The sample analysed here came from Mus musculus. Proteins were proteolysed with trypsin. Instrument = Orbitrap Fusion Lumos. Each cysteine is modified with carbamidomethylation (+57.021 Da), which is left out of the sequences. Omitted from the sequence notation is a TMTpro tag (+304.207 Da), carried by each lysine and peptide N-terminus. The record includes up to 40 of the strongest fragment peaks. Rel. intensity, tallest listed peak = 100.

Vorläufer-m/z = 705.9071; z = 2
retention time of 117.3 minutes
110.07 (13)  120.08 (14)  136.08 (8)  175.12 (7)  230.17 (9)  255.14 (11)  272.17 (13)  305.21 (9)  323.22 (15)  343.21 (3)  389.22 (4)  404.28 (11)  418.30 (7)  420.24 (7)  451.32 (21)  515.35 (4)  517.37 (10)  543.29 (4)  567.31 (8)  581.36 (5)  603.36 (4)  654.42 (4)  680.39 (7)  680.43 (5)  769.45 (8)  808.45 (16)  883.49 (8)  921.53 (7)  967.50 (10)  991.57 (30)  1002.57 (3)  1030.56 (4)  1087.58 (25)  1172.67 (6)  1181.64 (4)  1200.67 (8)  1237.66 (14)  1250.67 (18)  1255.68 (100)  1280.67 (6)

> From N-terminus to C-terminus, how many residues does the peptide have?
9 residues.

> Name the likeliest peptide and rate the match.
{"DFLQLFAPR": "near certain, 99%"}

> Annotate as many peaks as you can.
991.57	y8+
808.45	b4+
120.08	immonium F
272.17	y2+
255.14	y2-NH3+
305.21	whole tag
567.31	b2+
420.24	b1+
680.39	b3+
921.53	b5+
175.12	y1+
389.22	internal-FLQ
603.36	y5+
343.21	y3+

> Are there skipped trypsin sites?
None present.

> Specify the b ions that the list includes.
b1, b2, b3, b4 and b5.